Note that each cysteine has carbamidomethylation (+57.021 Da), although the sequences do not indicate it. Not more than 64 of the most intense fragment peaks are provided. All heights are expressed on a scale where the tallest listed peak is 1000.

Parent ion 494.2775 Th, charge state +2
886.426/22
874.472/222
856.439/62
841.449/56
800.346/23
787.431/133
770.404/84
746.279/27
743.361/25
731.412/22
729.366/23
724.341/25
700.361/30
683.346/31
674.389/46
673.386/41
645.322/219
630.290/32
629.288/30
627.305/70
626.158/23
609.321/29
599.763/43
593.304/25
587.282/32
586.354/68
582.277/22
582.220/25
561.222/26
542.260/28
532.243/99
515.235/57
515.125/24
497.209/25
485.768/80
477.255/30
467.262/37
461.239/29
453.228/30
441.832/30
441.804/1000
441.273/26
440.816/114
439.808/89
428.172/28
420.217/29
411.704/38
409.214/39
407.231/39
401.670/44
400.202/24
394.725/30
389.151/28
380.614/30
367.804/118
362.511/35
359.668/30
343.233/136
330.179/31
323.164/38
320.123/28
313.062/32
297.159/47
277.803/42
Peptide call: LSNSKDPVK, very high, 99%
Modifications: none; Error: +0.8 ppm; Explained intensity: 32%; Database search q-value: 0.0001; From protein: Organic solvent tolerance-like N-terminal domain-containing protein (BruAb1_0152, Q57FM0); Taxon: Brucella abortus; Measured neutral mass: 986.540 Da
Peaks accounted for:
886.426/22 n/a
874.472/222 y8
856.439/62 y8-H2O
841.449/56 b8
800.346/23 n/a
787.431/133 y7
770.404/84 y7-NH3
746.279/27 n/a
743.361/25 n/a
731.412/22 n/a
729.366/23 n/a
724.341/25 n/a
700.361/30 n/a
683.346/31 n/a
674.389/46 n/a
673.386/41 y6
645.322/219 b6
630.290/32 n/a
629.288/30 n/a
627.305/70 b6-H2O
626.158/23 n/a
609.321/29 n/a
599.763/43 n/a
593.304/25 n/a
587.282/32 n/a
586.354/68 y5
582.277/22 n/a
582.220/25 n/a
561.222/26 n/a
542.260/28 n/a
532.243/99 n/a
515.235/57 n/a
515.125/24 n/a
497.209/25 n/a
485.768/80 parent-NH3 2+
477.255/30 n/a
467.262/37 n/a
461.239/29 n/a
453.228/30 n/a
441.832/30 n/a
441.804/1000 n/a
441.273/26 n/a
440.816/114 n/a
439.808/89 n/a
428.172/28 n/a
420.217/29 n/a
411.704/38 n/a
409.214/39 n/a
407.231/39 n/a
401.670/44 n/a
400.202/24 n/a
394.725/30 n/a
389.151/28 n/a
380.614/30 n/a
367.804/118 n/a
362.511/35 n/a
359.668/30 n/a
343.233/136 y3
330.179/31 int. NSK
323.164/38 b6 2+
320.123/28 n/a
313.062/32 n/a
297.159/47 b3-H2O
277.803/42 n/a

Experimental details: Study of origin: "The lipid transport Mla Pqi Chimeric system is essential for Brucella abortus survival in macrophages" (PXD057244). The material is from Brucella abortus. Recorded for this sample: material: cell lysate; extract: Strep-tag affinity pull-down of MpcA (MagStrep XT beads). Peptides were generated by digestion with trypsin. Which instrument? timsTOF Pro.